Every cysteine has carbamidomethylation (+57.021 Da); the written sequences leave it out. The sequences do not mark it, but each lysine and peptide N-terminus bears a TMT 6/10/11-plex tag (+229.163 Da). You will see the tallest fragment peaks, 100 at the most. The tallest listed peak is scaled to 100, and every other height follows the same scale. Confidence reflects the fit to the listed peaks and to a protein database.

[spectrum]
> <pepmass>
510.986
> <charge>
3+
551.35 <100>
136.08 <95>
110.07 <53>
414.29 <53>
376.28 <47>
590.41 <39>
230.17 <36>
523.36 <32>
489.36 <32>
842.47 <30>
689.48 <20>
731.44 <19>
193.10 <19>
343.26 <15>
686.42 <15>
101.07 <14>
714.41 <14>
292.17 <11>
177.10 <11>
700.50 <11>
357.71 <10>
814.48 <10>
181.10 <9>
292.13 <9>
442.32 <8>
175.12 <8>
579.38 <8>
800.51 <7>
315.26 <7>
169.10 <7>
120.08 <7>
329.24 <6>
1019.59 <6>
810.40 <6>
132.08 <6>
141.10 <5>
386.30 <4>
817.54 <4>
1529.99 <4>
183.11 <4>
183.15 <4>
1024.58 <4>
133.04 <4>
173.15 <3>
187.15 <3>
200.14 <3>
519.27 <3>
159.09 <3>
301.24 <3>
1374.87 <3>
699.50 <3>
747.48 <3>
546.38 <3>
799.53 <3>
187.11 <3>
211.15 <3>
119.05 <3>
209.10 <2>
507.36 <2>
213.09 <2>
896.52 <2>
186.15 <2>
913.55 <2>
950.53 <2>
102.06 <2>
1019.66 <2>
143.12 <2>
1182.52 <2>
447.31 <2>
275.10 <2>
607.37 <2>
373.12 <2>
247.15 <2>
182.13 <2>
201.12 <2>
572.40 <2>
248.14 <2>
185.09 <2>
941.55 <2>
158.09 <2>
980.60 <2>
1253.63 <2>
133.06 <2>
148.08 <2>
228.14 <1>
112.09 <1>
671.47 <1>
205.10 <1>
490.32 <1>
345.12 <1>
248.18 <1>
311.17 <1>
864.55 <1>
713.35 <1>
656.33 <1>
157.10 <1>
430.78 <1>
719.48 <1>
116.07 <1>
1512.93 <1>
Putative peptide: IAHYQVTLK
P(correct): 99%
Runners-up: nothing close
Modifications: only the fixed ones
Elemental formula: C66[13C]8H121N15[15N]2O17
Monoisotopic mass: 1529.9335 Da
Explained intensity: 73%
Bond coverage: 8 of 8
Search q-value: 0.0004
From protein: Dodecin domain-containing protein (H16_B0177, Q0K4U6)
Taxon: Cupriavidus necator
Observed mass: 1529.936 Da
Residues the ladder does not order: none
Peak labels:
101.07	imm. Q
110.07	imm. H
136.08	imm. Y
183.11	internal VT-H2O
200.14	internal QV-CO
201.12	internal VT
209.10	internal AH
228.14	internal QV
230.17	intact tag
292.13	internal YQ
315.26	a1
343.26	b1
357.71	b4^2
376.28	y1
386.30	a2
414.29	b2
489.36	y2
523.36	a3
551.35	b3
572.40	y3-H2O
590.41	y3
671.47	y4-H2O
686.42	a4
689.48	y4
714.41	b4
799.53	y5-H2O
800.51	y5-NH3
814.48	a5
817.54	y5
842.47	b5
913.55	a6
941.55	b6
980.60	y6
1024.58	b7-H2O

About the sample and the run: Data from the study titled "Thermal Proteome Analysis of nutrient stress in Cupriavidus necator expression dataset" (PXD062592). Sample organism: Cupriavidus necator H16. Sample details: strain: H16; material: cells. Digested with trypsin. Spectrometer: Q Exactive. Where isotope peaks gave a fragment's charge, it was converted to its singly charged m/z.